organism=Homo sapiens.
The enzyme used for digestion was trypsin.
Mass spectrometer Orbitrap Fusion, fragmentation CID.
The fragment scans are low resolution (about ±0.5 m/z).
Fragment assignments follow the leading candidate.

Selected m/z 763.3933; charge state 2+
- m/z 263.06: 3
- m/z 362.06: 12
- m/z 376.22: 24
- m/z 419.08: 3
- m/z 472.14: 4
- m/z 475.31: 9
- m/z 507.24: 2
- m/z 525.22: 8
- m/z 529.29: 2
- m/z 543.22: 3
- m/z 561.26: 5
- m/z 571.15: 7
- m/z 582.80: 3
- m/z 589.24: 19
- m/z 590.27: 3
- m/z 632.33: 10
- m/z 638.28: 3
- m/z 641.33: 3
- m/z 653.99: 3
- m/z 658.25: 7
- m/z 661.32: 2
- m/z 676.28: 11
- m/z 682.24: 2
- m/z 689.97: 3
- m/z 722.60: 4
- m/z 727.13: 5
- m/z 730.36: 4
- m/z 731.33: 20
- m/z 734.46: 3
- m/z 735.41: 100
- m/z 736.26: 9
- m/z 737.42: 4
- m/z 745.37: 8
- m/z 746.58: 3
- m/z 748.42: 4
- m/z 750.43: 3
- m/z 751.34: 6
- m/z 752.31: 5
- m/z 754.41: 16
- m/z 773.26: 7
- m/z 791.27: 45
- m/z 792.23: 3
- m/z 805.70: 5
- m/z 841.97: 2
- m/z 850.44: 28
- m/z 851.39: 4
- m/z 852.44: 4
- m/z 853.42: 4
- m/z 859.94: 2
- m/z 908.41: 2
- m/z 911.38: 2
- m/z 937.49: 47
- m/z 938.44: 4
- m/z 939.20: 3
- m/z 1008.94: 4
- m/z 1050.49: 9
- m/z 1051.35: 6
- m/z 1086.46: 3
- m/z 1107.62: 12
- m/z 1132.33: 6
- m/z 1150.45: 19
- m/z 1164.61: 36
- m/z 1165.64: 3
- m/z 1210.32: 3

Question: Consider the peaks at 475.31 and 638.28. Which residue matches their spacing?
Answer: The residue mass of tyrosine (Y) is 163.06, which matches the gap of 162.97.

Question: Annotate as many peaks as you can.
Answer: 376.22 y(1) +K(+229.16) | 475.31 y(2) +V | 638.28 y(3) +Y | 735.41 y(4) +P | 850.44 y(5) +D | 937.49 y(6) +S | 1050.49 y(7) +L | 1107.62 y(8) +G | 1164.61 y(9) +G | 582.80 y(9)++ | 632.33 y(10)++ +V | 689.97 y(11)++ +D | 263.06 b(2) +M(+15.99)D | 362.06 b(3) +V | 419.08 b(4) +G | 589.24 b(6) +GL | 676.28 b(7) +S | 791.27 b(8) +D | 1051.35 b(10) +PY | 1150.45 b(11) +V | 571.15 b(6)-H2O | 658.25 b(7)-H2O | 773.26 b(8)-H2O | 561.26 a(6) | 754.41 precursor-H2O++ | 590.27 b(6) isotope | 736.26 y(4) isotope | 792.23 b(8) isotope | 851.39 y(5) isotope | 938.44 y(6) isotope | 1165.64 y(9) isotope

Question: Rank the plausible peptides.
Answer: M(+15.99)DVGGLSDPYVK(+229.16)
Estimated confidence: almost certain, 99%

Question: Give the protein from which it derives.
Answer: Synaptotagmin-5 (SYT5, O00445), residues 269 to 280; it is shared, with other genes numbering 2.

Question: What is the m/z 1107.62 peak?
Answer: The peak at m/z 1107.62 belongs to y(8), i.e. the last 8 residues (GLSDPYVK), charge 1+.

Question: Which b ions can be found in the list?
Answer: b2, b3, b4, b6, b7, b8, b10 and b11.

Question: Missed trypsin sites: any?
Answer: Zero missed sites.